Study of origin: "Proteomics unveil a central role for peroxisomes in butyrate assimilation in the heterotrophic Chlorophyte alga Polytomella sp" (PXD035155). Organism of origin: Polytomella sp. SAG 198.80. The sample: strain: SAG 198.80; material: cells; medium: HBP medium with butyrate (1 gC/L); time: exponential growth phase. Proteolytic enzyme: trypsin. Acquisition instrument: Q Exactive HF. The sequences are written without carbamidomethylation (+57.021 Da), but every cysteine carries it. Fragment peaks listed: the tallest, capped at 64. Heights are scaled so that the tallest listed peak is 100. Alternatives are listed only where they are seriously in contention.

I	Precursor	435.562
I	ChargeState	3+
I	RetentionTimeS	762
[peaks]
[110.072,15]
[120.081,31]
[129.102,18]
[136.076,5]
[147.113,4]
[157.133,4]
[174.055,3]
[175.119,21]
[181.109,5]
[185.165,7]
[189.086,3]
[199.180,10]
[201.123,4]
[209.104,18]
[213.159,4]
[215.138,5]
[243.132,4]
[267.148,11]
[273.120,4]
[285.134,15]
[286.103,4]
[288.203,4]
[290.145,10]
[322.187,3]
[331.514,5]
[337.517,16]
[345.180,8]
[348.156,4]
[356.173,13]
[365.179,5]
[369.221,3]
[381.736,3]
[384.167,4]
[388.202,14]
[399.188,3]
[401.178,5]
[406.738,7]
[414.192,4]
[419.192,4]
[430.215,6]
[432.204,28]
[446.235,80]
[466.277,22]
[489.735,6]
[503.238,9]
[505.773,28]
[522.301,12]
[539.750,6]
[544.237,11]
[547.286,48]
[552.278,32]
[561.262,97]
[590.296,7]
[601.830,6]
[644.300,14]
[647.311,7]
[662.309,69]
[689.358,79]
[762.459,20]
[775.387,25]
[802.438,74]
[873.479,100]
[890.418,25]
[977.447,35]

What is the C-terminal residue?
Arginine, written R.

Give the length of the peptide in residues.
Length: 11 residues.

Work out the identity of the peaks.
175.12 → y1
290.15 → y2
446.24 → y4
561.26 → y5
689.36 → y6
345.18 → y6^2
802.44 → y7
873.48 → y8
505.77 → y9^2
337.52 → y9^3
432.20 → b3
503.24 → b4
273.12 → y2-NH3
544.24 → y5-NH3
414.19 → b3-H2O
267.15 → a2
181.11 → int(HA-CO)
209.10 → int(HA)
285.13 → int(FH)
322.19 → int(HAI)
356.17 → int(FHA)
110.07 → imm. H
120.08 → imm. F

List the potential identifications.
{"FFHAIKDGVDR": "very high, 99%"}